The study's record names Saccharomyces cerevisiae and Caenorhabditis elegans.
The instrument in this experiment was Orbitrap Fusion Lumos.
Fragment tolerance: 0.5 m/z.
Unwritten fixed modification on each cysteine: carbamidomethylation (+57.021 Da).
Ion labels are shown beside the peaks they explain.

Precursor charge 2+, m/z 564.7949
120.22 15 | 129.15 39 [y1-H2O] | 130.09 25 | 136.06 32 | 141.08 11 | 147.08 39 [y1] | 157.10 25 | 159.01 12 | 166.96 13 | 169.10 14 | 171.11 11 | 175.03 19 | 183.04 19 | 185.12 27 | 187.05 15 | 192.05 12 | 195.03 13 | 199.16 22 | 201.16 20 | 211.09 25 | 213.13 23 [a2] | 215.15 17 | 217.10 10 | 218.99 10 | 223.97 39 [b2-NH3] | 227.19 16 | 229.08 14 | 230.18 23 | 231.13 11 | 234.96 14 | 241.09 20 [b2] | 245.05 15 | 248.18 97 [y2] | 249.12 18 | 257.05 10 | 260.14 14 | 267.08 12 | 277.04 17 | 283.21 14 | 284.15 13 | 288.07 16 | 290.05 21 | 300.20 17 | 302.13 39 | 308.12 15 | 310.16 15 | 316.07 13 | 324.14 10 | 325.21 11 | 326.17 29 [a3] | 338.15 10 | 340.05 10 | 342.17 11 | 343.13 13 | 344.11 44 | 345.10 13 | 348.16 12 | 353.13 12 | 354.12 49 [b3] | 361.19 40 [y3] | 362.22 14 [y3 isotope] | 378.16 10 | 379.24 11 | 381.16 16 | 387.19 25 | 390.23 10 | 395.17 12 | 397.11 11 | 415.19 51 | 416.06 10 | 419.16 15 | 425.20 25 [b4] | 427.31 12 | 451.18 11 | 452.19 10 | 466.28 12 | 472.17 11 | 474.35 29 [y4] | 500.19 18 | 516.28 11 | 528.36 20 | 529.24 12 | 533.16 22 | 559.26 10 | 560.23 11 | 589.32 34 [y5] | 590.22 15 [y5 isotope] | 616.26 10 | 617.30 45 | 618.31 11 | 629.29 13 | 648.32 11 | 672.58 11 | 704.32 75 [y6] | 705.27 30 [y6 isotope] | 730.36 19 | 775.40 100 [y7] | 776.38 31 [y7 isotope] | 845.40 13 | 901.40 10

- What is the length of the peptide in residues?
  The peptide is 10 residues long.

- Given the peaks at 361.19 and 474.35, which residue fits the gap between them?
  The observed gap, 113.16, agrees with the residue mass of leucine or isoleucine (L/I), 113.08.

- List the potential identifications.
  [-17.0265]-QELADDLITK
Estimated probability: 99%
Other contenders: n/a

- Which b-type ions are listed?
  b2, b3 and b4.

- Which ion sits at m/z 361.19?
  The identity of the m/z 361.19 peak is y3: the last 3 residues (ITK), charge 1+.

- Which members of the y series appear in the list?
  y1, y2, y3, y4, y5, y6 and y7.